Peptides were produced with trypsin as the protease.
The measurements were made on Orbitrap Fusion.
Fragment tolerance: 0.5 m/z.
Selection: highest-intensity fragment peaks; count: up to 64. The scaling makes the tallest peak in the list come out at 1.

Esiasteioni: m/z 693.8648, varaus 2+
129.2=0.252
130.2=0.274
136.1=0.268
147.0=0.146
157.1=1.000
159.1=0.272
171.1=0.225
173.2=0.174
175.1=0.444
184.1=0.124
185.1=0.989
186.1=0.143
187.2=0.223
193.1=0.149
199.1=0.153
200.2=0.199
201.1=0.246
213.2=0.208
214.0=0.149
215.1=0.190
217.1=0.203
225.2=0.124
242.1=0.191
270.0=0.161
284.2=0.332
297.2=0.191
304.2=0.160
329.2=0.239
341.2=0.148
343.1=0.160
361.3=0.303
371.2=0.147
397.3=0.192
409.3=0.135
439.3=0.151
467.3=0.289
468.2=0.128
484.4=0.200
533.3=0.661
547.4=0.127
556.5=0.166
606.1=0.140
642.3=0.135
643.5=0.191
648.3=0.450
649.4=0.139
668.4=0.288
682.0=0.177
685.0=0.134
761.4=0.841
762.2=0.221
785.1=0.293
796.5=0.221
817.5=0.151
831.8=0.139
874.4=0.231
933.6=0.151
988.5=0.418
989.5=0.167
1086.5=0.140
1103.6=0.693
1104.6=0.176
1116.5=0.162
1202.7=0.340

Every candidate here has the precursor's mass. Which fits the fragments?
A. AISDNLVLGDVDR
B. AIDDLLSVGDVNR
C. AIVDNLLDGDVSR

C fits best.

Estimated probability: 0.99
Peak labels: y1 at 175.1 | y3 at 361.3 | y5 at 533.3 | y6 at 648.3 | y7 at 761.4 | y8 at 874.4 | y9 at 988.5 | y10 at 1103.6 | y11 at 1202.7 | b2 at 185.1 | b3 at 284.2 | y10-NH3 at 1086.5 | a4 at 371.2 | a2 or y1-H2O at 157.1 | p-H2O++ at 685.0 | y6 13C at 649.4 | y7 13C at 762.2 | y9 13C at 989.5 | y10 13C at 1104.6